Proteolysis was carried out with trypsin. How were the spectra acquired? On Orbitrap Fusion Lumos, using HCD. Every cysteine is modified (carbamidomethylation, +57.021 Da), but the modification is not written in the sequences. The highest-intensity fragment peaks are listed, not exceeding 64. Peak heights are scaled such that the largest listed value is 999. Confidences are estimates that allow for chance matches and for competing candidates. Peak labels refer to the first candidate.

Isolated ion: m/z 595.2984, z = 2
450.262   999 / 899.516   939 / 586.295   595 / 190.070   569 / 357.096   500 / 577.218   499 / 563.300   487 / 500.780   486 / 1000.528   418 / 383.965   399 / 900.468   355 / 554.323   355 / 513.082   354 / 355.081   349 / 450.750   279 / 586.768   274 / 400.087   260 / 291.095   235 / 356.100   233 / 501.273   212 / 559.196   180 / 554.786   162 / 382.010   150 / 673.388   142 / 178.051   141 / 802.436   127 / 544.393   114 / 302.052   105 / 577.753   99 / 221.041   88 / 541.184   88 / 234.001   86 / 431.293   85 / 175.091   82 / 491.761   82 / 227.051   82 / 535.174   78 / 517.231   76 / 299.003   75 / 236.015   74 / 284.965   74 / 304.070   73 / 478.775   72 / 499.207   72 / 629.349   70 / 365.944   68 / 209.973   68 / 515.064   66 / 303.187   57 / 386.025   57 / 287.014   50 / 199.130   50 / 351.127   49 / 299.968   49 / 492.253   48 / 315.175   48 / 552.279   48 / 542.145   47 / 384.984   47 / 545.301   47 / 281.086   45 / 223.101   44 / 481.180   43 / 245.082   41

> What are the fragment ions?
| m/z | ion |
|---|---|
| 673.388 | y5 |
| 802.436 | y6 |
| 899.516 | y7 |
| 450.262 | y7 2+ |
| 1000.528 | y8 |
| 500.780 | y8 2+ |
| 291.095 | b2 |
| 491.761 | y8-H2O 2+ |
| 492.253 | y8-NH3 2+ |
| 563.300 | p-CH4SO 2+ |
| 586.295 | p-H2O 2+ |
| 586.768 | p-NH3 2+ |
| 501.273 | y8 2+ 13C |

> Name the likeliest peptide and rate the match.
[Acetyl]-M[Oxidation]TPEELQKR
Match confidence: 0.98

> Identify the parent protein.
Small nuclear ribonucleoprotein Sm D2 (SNRPD2, P62316), residues 11 to 19.

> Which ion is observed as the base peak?
Assignment for m/z 450.262: y7 2+, i.e. the last 7 residues (PEELQKR), charge 2+.

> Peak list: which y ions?
y5, y6, y7 and y8.